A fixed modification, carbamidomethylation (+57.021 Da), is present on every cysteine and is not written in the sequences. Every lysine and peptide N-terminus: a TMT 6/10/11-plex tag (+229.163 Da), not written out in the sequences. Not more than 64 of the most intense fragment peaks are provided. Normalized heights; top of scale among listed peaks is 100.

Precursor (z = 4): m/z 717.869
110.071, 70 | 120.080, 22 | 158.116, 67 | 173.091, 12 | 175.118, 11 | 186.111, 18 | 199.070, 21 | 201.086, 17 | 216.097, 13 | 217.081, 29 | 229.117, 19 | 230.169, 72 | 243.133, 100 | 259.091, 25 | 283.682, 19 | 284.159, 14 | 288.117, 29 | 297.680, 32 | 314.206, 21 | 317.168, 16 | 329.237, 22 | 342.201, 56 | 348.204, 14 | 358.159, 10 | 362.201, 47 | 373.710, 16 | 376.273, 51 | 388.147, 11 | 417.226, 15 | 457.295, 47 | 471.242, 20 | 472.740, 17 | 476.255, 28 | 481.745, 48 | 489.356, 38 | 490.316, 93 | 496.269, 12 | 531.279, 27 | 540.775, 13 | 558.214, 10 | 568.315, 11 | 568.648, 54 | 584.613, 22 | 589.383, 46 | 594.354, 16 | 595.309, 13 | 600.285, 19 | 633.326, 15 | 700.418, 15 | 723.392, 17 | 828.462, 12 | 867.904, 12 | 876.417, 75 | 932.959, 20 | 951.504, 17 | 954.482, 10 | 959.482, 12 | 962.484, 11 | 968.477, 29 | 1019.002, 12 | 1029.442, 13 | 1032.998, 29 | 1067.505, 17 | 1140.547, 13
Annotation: 376.273 (y1 +K), 490.316 (y2 +N), 589.383 (y3 +V), 959.482 (y15²⁺), 329.237 (b1 +V), 457.295 (b2 +Q), 594.354 (b3 +H), 297.680 (b3²⁺), 723.392 (b4 +E), 362.201 (b4²⁺), 951.504 (b6 +LD), 476.255 (b6²⁺), 540.775 (b7²⁺ +E), 876.417 (b13²⁺), 584.613 (b13³⁺), 932.959 (b14²⁺ +I), 968.477 (b15²⁺ +A), 1032.998 (b16²⁺ +E), 1140.547 (b18²⁺ +SQ), 700.418 (y4-NH3), 867.904 (b13-NH3²⁺), 1067.505 (b17-H2O²⁺), 173.091 (internal EA-CO), 199.070 (internal ES-H2O), 201.086 (internal EA), 216.097 (internal SQ), 217.081 (internal ES), 229.117 (internal LD), 243.133 (internal EL), 259.091 (internal EE), 288.117 (internal AES), 358.159 (internal ELD), 110.071 (Imm-H), 230.169 (intact tag)
Best hit: VQHELDEAEERADIAESQVNK (prob. 0.99)
Theoretical neutral mass: 2867.4667 Da | Matched intensity: 63% | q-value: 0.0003 | Observed mass: 2867.447 Da | Order taken from the database: L5-D6, A8-D13, S17-Q18

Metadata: Protease used: trypsin. The fragmentation method was HCD.